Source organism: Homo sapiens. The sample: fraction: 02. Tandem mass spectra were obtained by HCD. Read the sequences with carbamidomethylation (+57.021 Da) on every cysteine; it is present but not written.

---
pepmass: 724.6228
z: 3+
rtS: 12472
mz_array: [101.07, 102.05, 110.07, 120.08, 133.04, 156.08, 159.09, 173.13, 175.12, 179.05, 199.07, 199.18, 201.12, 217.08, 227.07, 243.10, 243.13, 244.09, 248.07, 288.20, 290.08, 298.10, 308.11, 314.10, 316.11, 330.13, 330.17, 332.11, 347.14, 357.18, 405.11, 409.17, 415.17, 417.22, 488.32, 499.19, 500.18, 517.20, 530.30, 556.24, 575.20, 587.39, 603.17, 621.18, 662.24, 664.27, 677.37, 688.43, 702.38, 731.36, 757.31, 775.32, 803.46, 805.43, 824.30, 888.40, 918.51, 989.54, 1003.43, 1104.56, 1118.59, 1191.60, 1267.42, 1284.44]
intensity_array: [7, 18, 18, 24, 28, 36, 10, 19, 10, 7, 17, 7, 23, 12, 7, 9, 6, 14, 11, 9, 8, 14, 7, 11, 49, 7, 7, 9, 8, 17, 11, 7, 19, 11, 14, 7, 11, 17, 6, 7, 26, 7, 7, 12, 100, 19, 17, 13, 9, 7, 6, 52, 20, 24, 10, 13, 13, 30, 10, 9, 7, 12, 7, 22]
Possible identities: {"QDLCFCEDTDLLSCVCH": "very high, 99%"}
Theoretical neutral mass: 2170.8428 Da
Mass error: +1.7 ppm
Bonds covered: 13 of 16
Source protein: Mucin-5AC (MUC5AC, P98088)
Order not shown by the fragments: Q1-D2, E7-T9
Identified fragments:
* 101.07 = a1
* 102.05 = imm(E)
* 110.07 = imm(H)
* 120.08 = imm(F)
* 133.04 = imm(C(cam))
* 156.08 = y1
* 173.13 = LS-CO internal
* 199.07 = DT-H2O internal
* 201.12 = LS internal
* 217.08 = DT internal
* 227.07 = b2-NH3
* 244.09 = b2
* 248.07 = SC internal
* 298.10 = y2-H2O
* 308.11 = CF internal
* 314.10 = DTD-H2O internal
* 316.11 = y2
* 330.17 = TDL internal
* 332.11 = DTD internal
* 347.14 = SCV internal
* 357.18 = b3
* 405.11 = CED internal
* 415.17 = y3
* 499.19 = b4-H2O
* 500.18 = b4-NH3
* 517.20 = b4
* 575.20 = y4
* 662.24 = y5
* 664.27 = b5
* 757.31 = y6-H2O
* 775.32 = y6
* 824.30 = b6
* 888.40 = y7
* 1003.43 = y8
* 1267.42 = b10-NH3
* 1284.44 = b10